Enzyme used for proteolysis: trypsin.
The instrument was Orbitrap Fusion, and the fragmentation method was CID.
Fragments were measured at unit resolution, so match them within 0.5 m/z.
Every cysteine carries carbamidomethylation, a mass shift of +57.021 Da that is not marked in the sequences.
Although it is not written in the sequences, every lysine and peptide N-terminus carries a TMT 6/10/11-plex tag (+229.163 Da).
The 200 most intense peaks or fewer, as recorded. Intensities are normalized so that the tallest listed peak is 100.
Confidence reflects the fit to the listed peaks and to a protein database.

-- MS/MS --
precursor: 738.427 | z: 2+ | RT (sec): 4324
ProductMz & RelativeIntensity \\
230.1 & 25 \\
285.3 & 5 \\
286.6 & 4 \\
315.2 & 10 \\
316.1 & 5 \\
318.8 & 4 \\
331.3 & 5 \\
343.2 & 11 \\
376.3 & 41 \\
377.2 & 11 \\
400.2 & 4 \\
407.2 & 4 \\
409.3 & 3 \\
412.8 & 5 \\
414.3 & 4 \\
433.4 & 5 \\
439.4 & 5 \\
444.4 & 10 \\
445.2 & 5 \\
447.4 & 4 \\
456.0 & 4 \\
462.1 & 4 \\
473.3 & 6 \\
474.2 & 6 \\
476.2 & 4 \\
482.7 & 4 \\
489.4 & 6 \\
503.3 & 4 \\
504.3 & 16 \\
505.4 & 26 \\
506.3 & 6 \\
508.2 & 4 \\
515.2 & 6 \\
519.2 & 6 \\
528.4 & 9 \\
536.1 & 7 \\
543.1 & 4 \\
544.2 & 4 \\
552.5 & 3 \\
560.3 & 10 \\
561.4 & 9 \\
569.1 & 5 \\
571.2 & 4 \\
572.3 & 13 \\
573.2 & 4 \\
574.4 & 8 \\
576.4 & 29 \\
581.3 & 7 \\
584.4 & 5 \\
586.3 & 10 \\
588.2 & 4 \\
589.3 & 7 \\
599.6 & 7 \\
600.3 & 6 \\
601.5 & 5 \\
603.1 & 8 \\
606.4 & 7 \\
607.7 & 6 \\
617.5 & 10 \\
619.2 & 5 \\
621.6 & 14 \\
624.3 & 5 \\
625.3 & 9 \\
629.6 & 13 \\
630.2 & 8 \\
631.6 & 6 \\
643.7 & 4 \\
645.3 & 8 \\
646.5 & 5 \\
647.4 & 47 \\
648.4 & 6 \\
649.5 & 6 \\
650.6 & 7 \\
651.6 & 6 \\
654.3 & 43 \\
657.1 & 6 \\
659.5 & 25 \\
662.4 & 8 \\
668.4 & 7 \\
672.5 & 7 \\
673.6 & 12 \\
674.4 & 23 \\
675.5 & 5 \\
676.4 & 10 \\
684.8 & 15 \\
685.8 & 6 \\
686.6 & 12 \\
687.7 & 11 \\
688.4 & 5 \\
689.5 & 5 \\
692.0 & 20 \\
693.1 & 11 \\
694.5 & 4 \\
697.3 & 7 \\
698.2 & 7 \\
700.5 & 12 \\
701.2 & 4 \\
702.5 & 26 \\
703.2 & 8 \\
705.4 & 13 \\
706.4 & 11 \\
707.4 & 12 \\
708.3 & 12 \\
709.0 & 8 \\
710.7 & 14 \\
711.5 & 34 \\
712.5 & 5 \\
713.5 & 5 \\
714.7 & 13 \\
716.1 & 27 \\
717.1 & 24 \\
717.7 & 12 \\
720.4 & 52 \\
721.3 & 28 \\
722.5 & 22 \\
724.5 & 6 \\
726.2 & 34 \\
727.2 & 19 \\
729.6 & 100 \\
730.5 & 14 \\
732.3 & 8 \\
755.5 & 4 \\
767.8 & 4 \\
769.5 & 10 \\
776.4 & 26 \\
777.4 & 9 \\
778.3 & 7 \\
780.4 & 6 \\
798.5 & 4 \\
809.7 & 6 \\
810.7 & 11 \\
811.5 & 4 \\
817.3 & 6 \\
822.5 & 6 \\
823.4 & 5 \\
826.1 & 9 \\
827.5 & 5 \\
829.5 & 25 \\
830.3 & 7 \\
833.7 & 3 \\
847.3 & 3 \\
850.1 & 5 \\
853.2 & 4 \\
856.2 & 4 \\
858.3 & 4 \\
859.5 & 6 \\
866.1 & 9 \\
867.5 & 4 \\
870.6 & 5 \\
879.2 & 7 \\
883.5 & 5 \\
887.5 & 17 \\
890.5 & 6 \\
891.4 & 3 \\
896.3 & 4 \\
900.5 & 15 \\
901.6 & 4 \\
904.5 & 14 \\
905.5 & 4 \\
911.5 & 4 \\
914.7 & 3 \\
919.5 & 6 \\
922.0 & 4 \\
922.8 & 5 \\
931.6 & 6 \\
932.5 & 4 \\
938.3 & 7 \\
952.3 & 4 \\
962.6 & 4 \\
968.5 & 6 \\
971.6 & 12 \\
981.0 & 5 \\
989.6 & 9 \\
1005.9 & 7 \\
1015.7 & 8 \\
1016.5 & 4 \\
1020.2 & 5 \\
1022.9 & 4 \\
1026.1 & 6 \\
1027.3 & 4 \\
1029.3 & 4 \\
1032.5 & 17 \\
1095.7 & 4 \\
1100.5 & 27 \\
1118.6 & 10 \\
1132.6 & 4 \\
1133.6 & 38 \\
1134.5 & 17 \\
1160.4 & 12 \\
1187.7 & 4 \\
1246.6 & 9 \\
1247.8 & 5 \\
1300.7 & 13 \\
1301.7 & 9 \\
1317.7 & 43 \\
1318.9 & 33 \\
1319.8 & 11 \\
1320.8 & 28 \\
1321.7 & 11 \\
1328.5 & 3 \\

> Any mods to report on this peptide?
No reportable modification.

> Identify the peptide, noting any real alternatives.
  LTQQEAAEK (confidence 0.99)

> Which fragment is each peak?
{"343.2": "b(1)", "376.3": "y(1)", "377.2": "y(1) 13C", "444.4": "b(2)", "505.4": "y(2)", "506.3": "y(2) 13C", "572.3": "b(3)", "573.2": "b(3) 13C", "576.4": "y(3)", "647.4": "y(4)", "648.4": "y(4) 13C", "700.5": "b(4)", "729.6": "precursor-H2O++", "776.4": "y(5)", "777.4": "y(5) 13C", "829.5": "b(5)", "883.5": "b(6)-NH3", "887.5": "y(6)-NH3", "900.5": "b(6)", "901.6": "b(6) 13C", "904.5": "y(6)", "905.5": "y(6) 13C", "971.6": "b(7)", "1032.5": "y(7)", "1100.5": "b(8)", "1133.6": "y(8)", "1134.5": "y(8) 13C"}

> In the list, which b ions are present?
b1, b2, b3, b4, b5, b6, b7 and b8.